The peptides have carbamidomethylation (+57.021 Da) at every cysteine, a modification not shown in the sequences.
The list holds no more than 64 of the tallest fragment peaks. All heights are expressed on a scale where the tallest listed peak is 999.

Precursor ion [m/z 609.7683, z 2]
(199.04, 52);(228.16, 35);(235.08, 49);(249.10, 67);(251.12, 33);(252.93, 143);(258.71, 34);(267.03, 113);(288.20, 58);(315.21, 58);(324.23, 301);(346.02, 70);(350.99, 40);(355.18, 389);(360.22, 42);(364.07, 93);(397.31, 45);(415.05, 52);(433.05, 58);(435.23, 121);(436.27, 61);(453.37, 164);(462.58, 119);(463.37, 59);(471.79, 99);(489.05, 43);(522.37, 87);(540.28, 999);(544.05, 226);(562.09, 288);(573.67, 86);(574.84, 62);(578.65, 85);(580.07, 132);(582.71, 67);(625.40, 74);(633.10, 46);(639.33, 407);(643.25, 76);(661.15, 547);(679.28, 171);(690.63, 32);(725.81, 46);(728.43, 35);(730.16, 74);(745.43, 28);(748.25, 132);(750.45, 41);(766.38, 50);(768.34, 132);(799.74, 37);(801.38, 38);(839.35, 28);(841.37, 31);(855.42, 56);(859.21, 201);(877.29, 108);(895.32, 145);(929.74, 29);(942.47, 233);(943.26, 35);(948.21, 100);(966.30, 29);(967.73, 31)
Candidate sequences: {"EFSSEVSEAPH": "99%"}
Monoisotopic mass: 1217.5200 Da | Precursor mass error: +1.6 ppm | Explained intensity: 62% | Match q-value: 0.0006 | Protein's organism: Bacillus subtilis | Precursor neutral mass: 1217.522 Da | Residues whose order the peaks leave open: E1-F2, P10-H11
Assigned peaks: {"235.08": "y2-H2O", "249.10": "a2", "252.93": "y2", "324.23": "y3", "346.02": "b3-H2O", "364.07": "b3", "433.05": "b4-H2O", "435.23": "y4-H2O", "453.37": "y4", "471.79": "y9++", "540.28": "y5", "562.09": "b5-H2O", "580.07": "b5", "639.33": "y6", "661.15": "b6-H2O", "679.28": "b6", "748.25": "b7-H2O", "750.45": "y7-H2O", "766.38": "b7", "768.34": "y7", "855.42": "y8", "877.29": "b8-H2O", "895.32": "b8", "942.47": "y9", "966.30": "b9"}

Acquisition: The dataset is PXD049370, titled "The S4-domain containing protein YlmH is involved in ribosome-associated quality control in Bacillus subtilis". Sample source (organism): Bacillus subtilis subsp. subtilis str. 168. Experimental condition: strain: 168; material: cells; medium: LB; extract: anti-FLAG affinity pull-down, in-gel tryptic digest. The digestion used trypsin. MS/MS acquired on Q Exactive Plus. Fragments were measured at unit resolution, so match them within 0.5 m/z.